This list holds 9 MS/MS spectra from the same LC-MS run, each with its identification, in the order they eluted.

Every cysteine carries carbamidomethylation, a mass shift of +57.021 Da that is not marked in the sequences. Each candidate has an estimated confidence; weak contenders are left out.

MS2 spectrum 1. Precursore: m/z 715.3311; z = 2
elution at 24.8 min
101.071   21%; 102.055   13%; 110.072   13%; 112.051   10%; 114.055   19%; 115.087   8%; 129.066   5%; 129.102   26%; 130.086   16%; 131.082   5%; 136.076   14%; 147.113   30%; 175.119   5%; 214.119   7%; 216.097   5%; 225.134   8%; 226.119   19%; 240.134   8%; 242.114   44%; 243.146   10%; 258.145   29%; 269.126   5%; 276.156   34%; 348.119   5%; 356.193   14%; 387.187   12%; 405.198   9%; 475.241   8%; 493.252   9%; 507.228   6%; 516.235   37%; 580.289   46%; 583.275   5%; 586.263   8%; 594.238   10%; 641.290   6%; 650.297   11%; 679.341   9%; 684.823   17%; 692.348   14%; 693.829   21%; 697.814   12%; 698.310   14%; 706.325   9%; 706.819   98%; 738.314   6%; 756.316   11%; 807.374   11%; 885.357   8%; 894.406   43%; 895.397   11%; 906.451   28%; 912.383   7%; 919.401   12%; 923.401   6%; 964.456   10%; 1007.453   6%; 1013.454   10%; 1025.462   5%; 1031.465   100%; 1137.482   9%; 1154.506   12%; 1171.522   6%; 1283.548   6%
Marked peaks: 147.11 y1, 276.16 y2, 405.20 y3, 692.35 y6, 807.37 y7, 894.41 y8, 1031.47 y9, 516.24 y9^2, 912.38 b8, 129.10 y1-18, 130.09 y1-17, 258.15 y2-18, 387.19 y3-18, 1013.45 y9-18, 507.23 y9-18^2, 1137.48 b10-17, 706.33 parent-18^2, 706.82 parent-17^2, 101.07 immonium Q, 102.06 immonium E, 110.07 immonium H
Rank 1: (+43.01)-AQRHSDSSLEEK
Match probability: 90%
Species: Homo sapiens

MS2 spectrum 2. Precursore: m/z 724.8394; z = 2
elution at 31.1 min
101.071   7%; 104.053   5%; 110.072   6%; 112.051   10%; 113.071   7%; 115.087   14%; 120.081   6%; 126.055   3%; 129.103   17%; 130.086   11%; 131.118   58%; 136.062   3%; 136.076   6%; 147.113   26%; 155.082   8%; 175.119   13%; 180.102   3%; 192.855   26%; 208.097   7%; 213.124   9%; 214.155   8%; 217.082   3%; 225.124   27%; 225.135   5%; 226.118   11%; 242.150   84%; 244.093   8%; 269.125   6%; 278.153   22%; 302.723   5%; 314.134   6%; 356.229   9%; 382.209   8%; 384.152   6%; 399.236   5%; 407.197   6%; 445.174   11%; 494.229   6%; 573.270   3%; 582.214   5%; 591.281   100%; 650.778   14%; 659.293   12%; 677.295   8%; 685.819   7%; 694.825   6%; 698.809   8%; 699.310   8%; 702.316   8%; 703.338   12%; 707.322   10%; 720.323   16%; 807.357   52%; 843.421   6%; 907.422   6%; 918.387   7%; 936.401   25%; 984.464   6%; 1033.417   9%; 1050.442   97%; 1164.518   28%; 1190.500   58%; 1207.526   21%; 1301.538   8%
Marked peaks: 147.11 y1, 278.15 y2, 407.20 y3, 494.23 y4, 591.28 y5, 720.32 y6, 807.36 y7, 936.40 y8, 1050.44 y9, 1207.53 y10, 242.15 b2, 399.24 b3, 129.10 y1-18, 130.09 y1-17, 573.27 y5-18, 702.32 y6-18, 918.39 y8-18, 1033.42 y9-17, 1190.50 y10-17, 659.29 y11-18^2, 225.12 b2-17, 382.21 b3-17, 214.16 a2, 217.08 int ES, 244.09 int NE, 314.13 int SEP, 445.17 int PSEM, 101.07 immonium Q, 104.05 immonium M
Rank 1: LQR(+0.98)NESEPSEMK
Match probability: 99%
Species: Homo sapiens

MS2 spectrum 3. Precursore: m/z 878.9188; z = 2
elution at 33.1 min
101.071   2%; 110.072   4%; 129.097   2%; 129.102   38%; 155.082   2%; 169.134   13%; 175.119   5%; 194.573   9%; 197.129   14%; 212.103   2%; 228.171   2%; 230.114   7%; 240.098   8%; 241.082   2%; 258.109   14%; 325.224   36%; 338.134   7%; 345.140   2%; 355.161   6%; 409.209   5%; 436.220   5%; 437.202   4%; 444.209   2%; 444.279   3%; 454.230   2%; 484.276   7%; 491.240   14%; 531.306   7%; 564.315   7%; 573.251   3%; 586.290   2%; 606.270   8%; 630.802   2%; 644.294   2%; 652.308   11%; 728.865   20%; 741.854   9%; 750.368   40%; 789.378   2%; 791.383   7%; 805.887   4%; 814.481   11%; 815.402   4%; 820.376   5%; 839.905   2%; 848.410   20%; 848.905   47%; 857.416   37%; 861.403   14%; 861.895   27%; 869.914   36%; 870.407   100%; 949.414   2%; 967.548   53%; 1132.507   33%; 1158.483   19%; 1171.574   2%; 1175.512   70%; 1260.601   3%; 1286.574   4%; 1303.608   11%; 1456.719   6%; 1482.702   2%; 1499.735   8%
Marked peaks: 175.12 y1, 491.24 y4, 606.27 y5, 820.38 y7, 949.41 y8, 1175.51 y10, 1303.61 y11, 652.31 y11^2, 1499.74 y13, 750.37 y13^2, 258.11 b2, 355.16 b3, 454.23 b4, 1158.48 y10-17, 1286.57 y11-17, 1482.70 y13-17, 741.85 y13-17^2, 805.89 y14-18^2, 240.10 b2-18, 241.08 b2-17, 338.13 b3-17, 436.22 b4-18, 437.20 b4-17, 564.32 b5-18, 101.07 a1, 230.11 a2, 869.91 parent-18^2, 870.41 parent-17^2, 169.13 int PV-28, 197.13 int PV, 228.17 int VK, 325.22 int PVK
Rank 1: QEPVKPEEGR(+0.98)DMANR
Match probability: 95%
Alternative assignments: QEPVKPEEGRDMAN(+0.98)R, probability 5%
The site of the modification is ambiguous.
Species: Homo sapiens

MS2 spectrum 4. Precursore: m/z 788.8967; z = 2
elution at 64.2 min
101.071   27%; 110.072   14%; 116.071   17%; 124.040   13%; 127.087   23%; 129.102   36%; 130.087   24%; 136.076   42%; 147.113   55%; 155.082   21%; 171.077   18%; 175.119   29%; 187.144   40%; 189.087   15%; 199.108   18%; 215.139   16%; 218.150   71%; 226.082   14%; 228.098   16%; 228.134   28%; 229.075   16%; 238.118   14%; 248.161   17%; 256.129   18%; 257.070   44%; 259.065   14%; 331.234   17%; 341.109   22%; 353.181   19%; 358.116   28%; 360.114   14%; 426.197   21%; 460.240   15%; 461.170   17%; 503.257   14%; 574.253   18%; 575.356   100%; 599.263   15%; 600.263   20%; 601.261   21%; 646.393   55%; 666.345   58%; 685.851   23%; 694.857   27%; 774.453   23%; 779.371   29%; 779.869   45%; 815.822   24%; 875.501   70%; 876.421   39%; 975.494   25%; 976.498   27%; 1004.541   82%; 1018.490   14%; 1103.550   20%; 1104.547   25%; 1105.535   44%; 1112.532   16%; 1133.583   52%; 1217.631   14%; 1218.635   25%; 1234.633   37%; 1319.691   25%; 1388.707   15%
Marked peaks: 147.11 y1, 218.15 y2, 331.23 y3, 575.36 y5, 646.39 y6, 774.45 y7, 875.50 y8, 1004.54 y9, 1133.58 y10, 1234.63 y11, 666.35 y12^2, 1388.71 y13, 694.86 y13^2, 189.09 b2, 129.10 y1-18, 130.09 y1-17, 685.85 y13-18^2, 171.08 b2-18, 228.10 b3-18, 426.20 b5-18, 127.09 int GP-28, 155.08 int GP, 199.11 int PT, 238.12 int TGP-18, 256.13 int TGP, 101.07 immonium Q
Rank 1: STGPTQ(+0.98)ETQAPFIAK
Match probability: 99%
Species: Homo sapiens

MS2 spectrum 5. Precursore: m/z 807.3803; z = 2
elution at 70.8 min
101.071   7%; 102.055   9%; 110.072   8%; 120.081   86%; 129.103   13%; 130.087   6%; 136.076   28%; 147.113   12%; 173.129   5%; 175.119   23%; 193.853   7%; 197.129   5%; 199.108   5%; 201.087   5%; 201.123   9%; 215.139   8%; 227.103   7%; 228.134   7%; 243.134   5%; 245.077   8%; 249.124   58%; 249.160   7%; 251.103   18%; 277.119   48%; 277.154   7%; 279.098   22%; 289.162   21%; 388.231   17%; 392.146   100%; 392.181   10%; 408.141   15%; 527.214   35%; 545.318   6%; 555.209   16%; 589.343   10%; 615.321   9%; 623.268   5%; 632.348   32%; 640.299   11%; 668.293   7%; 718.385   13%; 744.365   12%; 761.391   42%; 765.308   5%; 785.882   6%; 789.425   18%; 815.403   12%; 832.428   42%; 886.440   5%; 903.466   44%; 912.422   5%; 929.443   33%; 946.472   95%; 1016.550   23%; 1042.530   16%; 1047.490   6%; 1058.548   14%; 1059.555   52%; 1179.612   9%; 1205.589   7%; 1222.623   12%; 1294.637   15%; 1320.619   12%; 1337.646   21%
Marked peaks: 175.12 y1, 289.16 y2, 388.23 y3, 545.32 y4, 632.35 y5, 761.39 y6, 832.43 y7, 946.47 y8, 1059.56 y9, 1222.62 y10, 1337.65 y11, 277.12 b2, 392.15 b3, 555.21 b4, 668.29 b5, 615.32 y5-17, 744.37 y6-17, 815.40 y7-17, 929.44 y8-17, 1042.53 y9-17, 1205.59 y10-17, 1320.62 y11-17, 765.31 b6-17, 249.12 a2, 527.21 a4, 640.30 a5, 201.09 int AE, 228.13 int LN, 245.08 int ED, 249.16 int YL-28, 251.10 int DY-28, 277.15 int YL, 279.10 int DY, 392.18 int DYL, 408.14 int EDY, 102.06 immonium E, 120.08 immonium F, 136.08 immonium Y
Rank 1: FEDYLNAESR(+0.98)VNR
Match probability: 99%
Species: Homo sapiens

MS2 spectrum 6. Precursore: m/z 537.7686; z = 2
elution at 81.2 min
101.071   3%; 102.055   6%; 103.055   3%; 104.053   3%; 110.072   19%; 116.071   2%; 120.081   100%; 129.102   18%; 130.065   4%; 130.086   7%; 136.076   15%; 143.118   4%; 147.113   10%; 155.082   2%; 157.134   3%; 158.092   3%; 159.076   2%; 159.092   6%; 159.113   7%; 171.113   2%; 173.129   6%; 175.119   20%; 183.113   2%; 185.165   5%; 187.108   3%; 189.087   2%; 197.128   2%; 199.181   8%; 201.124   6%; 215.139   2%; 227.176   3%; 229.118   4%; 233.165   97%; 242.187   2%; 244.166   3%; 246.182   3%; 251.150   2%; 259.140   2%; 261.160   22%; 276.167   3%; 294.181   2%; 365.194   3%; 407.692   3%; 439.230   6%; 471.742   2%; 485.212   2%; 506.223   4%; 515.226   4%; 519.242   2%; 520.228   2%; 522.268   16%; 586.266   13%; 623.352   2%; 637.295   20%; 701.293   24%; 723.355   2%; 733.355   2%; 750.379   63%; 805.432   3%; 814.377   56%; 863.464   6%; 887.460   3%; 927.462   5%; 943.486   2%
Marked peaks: 175.12 y1, 276.17 y2, 439.23 y3, 586.27 y4, 701.29 y5, 814.38 y6, 407.69 y6^2, 927.46 y7, 261.16 b2, 158.09 y1-17, 259.14 y2-17, 522.27 y4-64, 637.30 y5-64, 750.38 y6-64, 863.46 y7-64, 233.17 a2, 199.18 int IL-28, 201.12 int LD-28, 227.18 int IL, 229.12 int LD, 104.05 immonium M, 120.08 immonium F, 136.08 immonium Y
Rank 1: FILDM(+15.99)YTR
Match probability: 99%
Species: Homo sapiens

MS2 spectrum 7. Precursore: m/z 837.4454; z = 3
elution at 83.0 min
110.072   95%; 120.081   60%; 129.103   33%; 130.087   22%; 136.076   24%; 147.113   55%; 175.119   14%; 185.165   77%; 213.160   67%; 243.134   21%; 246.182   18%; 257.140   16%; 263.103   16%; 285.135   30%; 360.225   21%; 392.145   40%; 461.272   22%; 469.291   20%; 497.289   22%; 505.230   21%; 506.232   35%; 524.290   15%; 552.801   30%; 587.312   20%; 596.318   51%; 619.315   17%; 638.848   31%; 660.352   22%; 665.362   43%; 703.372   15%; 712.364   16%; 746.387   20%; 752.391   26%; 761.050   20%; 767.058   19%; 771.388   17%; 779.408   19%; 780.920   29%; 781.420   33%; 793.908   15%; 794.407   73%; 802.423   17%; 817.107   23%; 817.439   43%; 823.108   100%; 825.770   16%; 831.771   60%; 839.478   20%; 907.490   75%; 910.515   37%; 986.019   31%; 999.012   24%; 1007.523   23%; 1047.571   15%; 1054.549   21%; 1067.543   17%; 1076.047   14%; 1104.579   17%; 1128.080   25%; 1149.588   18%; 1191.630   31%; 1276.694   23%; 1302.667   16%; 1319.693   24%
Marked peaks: 147.11 y1, 246.18 y2, 461.27 y4, 665.36 y6, 794.41 y7, 907.49 y8, 1319.69 y12, 660.35 y12^2, 1007.52 y19^2, 1149.59 y21^2, 213.16 b2, 360.23 b3, 497.29 b4, 839.48 b7, 910.52 b8, 1047.57 b9, 524.29 b9^2, 552.80 b10^2, 1191.63 b11, 596.32 b11^2, 802.42 b15^2, 1076.05 b20^2, 129.10 y1-18, 130.09 y1-17, 1302.67 y12-17, 999.01 y19-17^2, 587.31 b11-18^2, 793.91 b15-17^2, 1067.54 b20-17^2, 185.17 a2, 469.29 a4, 831.77 parent-17^3, 243.13 int IE, 257.14 int FH-28, 285.14 int FH, 110.07 immonium H, 120.08 immonium F
Rank 1: LVFHTQLAHGSPTGR(+0.98)IEGFTNVK
Match probability: 99%
Species: Homo sapiens

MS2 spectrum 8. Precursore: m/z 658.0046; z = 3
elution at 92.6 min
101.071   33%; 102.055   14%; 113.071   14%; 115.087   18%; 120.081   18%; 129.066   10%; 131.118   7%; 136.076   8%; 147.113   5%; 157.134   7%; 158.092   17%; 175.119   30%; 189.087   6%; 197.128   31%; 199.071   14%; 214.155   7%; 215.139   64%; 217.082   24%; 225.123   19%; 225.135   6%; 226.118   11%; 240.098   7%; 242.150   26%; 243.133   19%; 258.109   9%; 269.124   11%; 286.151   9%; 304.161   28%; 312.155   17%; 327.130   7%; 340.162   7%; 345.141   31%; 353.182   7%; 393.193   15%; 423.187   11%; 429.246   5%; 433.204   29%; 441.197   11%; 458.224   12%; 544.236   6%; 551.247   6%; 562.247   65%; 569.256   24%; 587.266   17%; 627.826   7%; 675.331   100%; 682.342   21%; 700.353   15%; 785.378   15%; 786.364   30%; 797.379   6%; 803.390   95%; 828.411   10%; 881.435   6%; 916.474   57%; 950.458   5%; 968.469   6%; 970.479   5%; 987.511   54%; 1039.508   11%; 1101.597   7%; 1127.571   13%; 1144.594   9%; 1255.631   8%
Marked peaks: 175.12 y1, 304.16 y2, 433.20 y3, 562.25 y4, 675.33 y5, 803.39 y6, 916.47 y7, 987.51 y8, 1144.59 y9, 243.13 b2, 587.27 b5, 700.35 b6, 828.41 b7, 158.09 y1-17, 286.15 y2-18, 544.24 y4-18, 785.38 y6-18, 786.36 y6-17, 393.19 y6-18^2, 970.48 y8-17, 1127.57 y9-17, 1255.63 y10-17, 627.83 y10-18^2, 225.12 b2-18, 312.16 b3-18, 441.20 b4-18, 569.26 b5-18, 682.34 b6-18, 968.47 b8-17, 1039.51 b9-17, 102.06 a1, 215.14 a2, 189.09 int SE-28, 199.07 int SE-18, 214.16 int QI-28, 217.08 int SE, 240.10 int EQ-18, 242.15 int QI, 258.11 int EQ, 327.13 int SEQ-18, 345.14 int SEQ, 458.22 int LSEQ, 101.07 immonium Q
Rank 1: ELSEQIQR(+0.98)ALQLEEER
Match probability: 99%
Species: Homo sapiens

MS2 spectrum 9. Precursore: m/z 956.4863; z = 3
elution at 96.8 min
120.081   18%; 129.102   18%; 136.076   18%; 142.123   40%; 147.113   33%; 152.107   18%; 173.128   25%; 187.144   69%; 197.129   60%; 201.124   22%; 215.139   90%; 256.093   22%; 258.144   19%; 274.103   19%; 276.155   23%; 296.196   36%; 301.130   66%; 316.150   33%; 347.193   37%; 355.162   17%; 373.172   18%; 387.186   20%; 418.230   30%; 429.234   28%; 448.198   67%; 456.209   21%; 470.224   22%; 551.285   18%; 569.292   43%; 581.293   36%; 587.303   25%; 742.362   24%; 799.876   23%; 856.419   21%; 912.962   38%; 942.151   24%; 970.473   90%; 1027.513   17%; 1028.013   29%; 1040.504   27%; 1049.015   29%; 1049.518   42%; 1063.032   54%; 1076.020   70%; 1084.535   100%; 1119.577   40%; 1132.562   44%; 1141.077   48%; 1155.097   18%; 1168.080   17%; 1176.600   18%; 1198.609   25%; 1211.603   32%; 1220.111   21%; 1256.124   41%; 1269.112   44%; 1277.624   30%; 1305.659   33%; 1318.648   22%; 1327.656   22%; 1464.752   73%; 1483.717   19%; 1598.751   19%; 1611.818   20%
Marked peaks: 147.11 y1, 276.16 y2, 347.19 y3, 418.23 y4, 581.29 y5, 1483.72 y12, 742.36 y12^2, 1598.75 y13, 799.88 y13^2, 856.42 y14^2, 912.96 y15^2, 970.47 y16^2, 1049.02 y17^2, 1084.54 y18^2, 1141.08 y19^2, 1176.60 y20^2, 1220.11 y21^2, 1277.62 y22^2, 215.14 b2, 429.23 b4, 587.30 b6, 129.10 y1-18, 258.14 y2-18, 1318.65 y11-18, 1040.50 y17-17^2, 1076.02 y18-17^2, 1132.56 y19-17^2, 1168.08 y20-17^2, 1211.60 y21-17^2, 1269.11 y22-17^2, 197.13 b2-18, 296.20 b3-18, 569.29 b6-18, 187.14 a2, 173.13 int TV-28, 201.12 int TV, 256.09 int DSA-18, 274.10 int DSA, 316.15 int TVD, 373.17 int VDSA, 387.19 int DSAI, 120.08 immonium F, 136.08 immonium Y, 1049.52 y17^2 isotope
Rank 1: LTVDSAIAR(+0.98)DLIDFDDRQQIYAAEK
Match probability: 99%
Species: Homo sapiens

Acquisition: The origin of the sample is Homo sapiens. The sample: material: saliva; clinical group: healthy; fraction: 1. The digest was prepared with trypsin. Fragmentation type: HCD.